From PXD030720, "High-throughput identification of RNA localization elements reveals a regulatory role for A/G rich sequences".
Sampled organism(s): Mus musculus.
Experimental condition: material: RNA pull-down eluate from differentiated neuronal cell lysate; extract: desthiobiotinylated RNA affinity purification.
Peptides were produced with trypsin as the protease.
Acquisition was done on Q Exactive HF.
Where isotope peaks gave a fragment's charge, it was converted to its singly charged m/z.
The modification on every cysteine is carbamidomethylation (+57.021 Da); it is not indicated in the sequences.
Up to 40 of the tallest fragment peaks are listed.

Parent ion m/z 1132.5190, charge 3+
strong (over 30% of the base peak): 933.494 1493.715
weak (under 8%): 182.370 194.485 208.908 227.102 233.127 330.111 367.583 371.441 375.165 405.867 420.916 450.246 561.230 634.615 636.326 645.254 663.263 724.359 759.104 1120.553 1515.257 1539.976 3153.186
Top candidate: DTMSDLPEIQNGASNSEIPYNGEPLSWFQR
Assignment confidence: 60%
Measured neutral mass: 3394.535 Da
Marked peaks:
y3+	450.246
y4+	636.326
y7+	933.494
y12+	1493.715
b6+	663.263
b3-H2O+	330.111
b6-H2O+	645.254
int. PE	227.102
int. PYN	375.165
int. PYNGE	561.230